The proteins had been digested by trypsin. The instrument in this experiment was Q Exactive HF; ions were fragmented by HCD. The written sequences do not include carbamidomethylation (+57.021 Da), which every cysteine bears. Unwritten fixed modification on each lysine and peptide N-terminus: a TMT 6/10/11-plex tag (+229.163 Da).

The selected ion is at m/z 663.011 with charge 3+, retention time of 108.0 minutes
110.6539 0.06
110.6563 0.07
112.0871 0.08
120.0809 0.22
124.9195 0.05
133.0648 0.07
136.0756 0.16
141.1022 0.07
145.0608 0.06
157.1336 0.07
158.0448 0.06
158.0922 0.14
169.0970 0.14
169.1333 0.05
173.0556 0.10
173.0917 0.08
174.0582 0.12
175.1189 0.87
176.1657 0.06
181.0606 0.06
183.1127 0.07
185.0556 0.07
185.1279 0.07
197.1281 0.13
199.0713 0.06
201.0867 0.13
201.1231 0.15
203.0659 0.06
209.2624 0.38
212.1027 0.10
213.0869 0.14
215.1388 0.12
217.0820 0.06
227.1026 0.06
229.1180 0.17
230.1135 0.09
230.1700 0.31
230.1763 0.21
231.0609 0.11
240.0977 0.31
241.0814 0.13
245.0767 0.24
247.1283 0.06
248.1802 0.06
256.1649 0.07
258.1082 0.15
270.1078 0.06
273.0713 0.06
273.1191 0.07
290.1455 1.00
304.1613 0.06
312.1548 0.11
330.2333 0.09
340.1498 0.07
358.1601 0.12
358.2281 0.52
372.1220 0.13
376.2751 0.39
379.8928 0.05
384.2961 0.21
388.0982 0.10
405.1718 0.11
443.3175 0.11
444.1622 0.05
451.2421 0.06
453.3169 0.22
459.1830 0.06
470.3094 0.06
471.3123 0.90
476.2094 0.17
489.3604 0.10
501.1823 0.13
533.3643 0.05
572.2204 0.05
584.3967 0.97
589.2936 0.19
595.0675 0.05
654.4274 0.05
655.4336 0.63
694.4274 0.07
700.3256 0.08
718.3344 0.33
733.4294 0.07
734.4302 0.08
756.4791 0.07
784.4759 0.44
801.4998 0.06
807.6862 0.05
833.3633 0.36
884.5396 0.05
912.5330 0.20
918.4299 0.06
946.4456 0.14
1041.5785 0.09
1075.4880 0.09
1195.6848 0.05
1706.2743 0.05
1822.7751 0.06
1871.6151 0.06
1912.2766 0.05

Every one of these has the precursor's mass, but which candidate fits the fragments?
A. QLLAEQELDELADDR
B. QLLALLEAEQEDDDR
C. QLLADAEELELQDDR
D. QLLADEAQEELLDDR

A, that is, QLLAEQELDELADDR. The number of matched b and y ions is 16 for A, 7 for B, 7 for C and 7 for D.

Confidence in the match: 99%
Annotation:
290.1455 → y2+
584.3967 → b3+
471.3123 → b2+
175.1189 → y1+
655.4336 → b4+
358.2281 → b1+
784.4759 → b5+
833.3633 → y7+
718.3344 → y6+
230.1700 → tag ion
240.0977 → internal-EQ-H2O
245.0767 → internal-DE
912.5330 → b6+
589.2936 → y5+
229.1180 → internal-LD
476.2094 → y4+
201.1231 → internal-LD-CO
258.1082 → internal-EQ
946.4456 → y8+
158.0922 → y1-NH3+
201.0867 → internal-AE
358.1601 → internal-ELD
405.1718 → y3+
443.3175 → a2+
231.0609 → internal-DD
330.2333 → a1+
1075.4880 → y9+
1041.5785 → b7+
230.1135 → internal-EQ-CO
112.0871 → imm R-NH3
700.3256 → y6-H2O+
173.0917 → internal-AE-CO
157.1336 → internal-LA-CO
340.1498 → internal-ELD-H2O
273.1191 → y2-NH3+
756.4791 → a5+
185.1279 → internal-LA
459.1830 → y4-NH3+
217.0820 → internal-DE-CO
203.0659 → internal-DD-CO
884.5396 → a6+